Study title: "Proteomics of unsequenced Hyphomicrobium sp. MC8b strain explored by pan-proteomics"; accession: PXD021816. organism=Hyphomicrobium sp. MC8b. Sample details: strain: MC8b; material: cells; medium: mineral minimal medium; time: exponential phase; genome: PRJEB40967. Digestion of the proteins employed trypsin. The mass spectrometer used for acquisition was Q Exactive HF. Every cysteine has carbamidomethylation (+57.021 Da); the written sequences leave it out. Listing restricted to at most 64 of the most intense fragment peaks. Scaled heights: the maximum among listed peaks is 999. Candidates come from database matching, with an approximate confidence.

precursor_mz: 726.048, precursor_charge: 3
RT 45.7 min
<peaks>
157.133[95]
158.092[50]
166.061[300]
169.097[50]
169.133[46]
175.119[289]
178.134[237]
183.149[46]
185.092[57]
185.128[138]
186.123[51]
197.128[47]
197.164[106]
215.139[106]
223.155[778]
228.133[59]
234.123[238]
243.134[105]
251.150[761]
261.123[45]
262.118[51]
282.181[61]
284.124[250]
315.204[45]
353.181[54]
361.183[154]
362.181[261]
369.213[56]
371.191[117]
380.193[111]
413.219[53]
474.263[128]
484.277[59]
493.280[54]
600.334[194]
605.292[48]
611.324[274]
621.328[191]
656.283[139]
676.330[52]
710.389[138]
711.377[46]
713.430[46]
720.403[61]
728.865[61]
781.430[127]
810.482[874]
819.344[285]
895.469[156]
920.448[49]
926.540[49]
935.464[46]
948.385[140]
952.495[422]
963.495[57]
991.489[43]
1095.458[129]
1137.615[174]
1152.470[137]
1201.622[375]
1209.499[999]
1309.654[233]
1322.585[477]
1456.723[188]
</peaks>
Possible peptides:
1. HIEIQVFGDGKGNAVHLGER: 0.99
PTMs: none
Formula: C95H150N30O29
Calculated mass: 2175.1185 Da
From protein: Biotin carboxylase (HYPDE_27668, N0B2L1)
Order not shown by the fragments: H1-I2, G8-D9, G10-K11, G18-E19
Peak labels:
<peaks>
157.133[95] n/a
158.092[50] y1-NH3
166.061[300] n/a
169.097[50] n/a
169.133[46] n/a
175.119[289] y1
178.134[237] n/a
183.149[46] n/a
185.092[57] n/a
185.128[138] n/a
186.123[51] internal-GK
197.128[47] n/a
197.164[106] n/a
215.139[106] internal-IE-CO
223.155[778] a2
228.133[59] internal-QV
234.123[238] n/a
243.134[105] internal-IE
251.150[761] b2
261.123[45] n/a
262.118[51] n/a
282.181[61] n/a
284.124[250] n/a
315.204[45] n/a
353.181[54] internal-EIQ-H2O
361.183[154] y3
362.181[261] b3-H2O
369.213[56] n/a
371.191[117] internal-EIQ
380.193[111] b3
413.219[53] n/a
474.263[128] y4
484.277[59] internal-IEIQ
493.280[54] b4
600.334[194] n/a
605.292[48] n/a
611.324[274] y5
621.328[191] b5
656.283[139] n/a
676.330[52] n/a
710.389[138] y6
711.377[46] n/a
713.430[46] n/a
720.403[61] b6
728.865[61] y14(2+)
781.430[127] y7
810.482[874] n/a
819.344[285] n/a
895.469[156] y8
920.448[49] n/a
926.540[49] n/a
935.464[46] y9-NH3
948.385[140] n/a
952.495[422] y9
963.495[57] y18(2+)
991.489[43] n/a
1095.458[129] n/a
1137.615[174] y11
1152.470[137] n/a
1201.622[375] n/a
1209.499[999] n/a
1309.654[233] y13
1322.585[477] n/a
1456.723[188] y14
</peaks>